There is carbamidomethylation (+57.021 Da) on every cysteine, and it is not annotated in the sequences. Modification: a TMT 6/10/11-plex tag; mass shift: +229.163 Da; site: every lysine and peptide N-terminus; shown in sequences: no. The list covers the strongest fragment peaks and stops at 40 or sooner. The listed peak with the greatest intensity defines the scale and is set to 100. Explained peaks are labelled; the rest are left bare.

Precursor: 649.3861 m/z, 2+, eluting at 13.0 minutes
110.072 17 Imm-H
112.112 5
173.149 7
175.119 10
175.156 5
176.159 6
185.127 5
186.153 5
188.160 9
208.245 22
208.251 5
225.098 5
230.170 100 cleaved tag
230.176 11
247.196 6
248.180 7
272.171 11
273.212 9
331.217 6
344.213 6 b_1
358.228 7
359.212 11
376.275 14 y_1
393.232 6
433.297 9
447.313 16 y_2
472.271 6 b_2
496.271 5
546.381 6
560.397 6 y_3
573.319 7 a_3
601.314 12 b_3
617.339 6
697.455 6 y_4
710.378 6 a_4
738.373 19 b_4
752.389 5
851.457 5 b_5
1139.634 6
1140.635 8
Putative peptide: NQEHIAK
Match confidence: 99%
Mods: only the fixed ones
Formula: C51[13C]8H98N14[15N]2O16
Theoretical neutral mass: 1296.7556 Da
Error: +1.6 ppm
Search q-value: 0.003
Taxon: Homo sapiens
Observed mass: 1296.758 Da
Order taken from the database: none

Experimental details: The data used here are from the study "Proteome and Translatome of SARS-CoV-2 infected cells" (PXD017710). This one is from Homo sapiens. Sample conditions: run type: fraction series; material: cells; fraction: 3. The peptides result from digestion with trypsin. Acquisition: HCD on Q Exactive HF.